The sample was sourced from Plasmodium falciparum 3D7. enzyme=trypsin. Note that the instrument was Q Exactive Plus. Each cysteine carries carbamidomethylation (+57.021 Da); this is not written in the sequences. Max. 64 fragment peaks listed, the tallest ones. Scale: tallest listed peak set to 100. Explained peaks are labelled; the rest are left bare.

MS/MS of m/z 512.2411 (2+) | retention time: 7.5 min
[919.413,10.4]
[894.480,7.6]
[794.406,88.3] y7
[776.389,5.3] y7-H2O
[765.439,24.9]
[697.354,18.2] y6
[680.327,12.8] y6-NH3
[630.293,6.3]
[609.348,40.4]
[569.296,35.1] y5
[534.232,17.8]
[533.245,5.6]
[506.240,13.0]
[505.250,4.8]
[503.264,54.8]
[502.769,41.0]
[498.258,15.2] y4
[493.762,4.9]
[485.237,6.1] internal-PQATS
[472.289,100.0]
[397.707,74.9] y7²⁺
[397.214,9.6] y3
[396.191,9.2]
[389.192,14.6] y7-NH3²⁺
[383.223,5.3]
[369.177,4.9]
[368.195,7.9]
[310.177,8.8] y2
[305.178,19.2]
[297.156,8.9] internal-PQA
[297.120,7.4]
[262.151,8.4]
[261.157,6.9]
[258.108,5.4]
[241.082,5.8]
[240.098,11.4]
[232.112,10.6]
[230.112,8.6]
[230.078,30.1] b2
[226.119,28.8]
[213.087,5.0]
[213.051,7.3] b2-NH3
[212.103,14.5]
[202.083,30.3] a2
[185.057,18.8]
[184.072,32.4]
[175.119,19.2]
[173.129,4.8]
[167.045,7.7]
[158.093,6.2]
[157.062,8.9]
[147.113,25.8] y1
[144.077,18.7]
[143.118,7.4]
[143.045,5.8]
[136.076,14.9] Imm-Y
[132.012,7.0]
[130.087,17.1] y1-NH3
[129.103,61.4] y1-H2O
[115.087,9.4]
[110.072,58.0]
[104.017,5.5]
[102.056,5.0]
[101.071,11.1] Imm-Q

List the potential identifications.
1. NDPQATSYK (0.99)

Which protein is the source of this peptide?
Isocitrate dehydrogenase [NADP] (PF3D7_1345700, Q8I6T2), residues 444 to 452.

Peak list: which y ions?
y1, y2, y3, y4, y5, y6 and y7.

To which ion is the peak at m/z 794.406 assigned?
m/z: 794.406 | Ion: y7 | Description: the last 7 residues (PQATSYK), charge 1+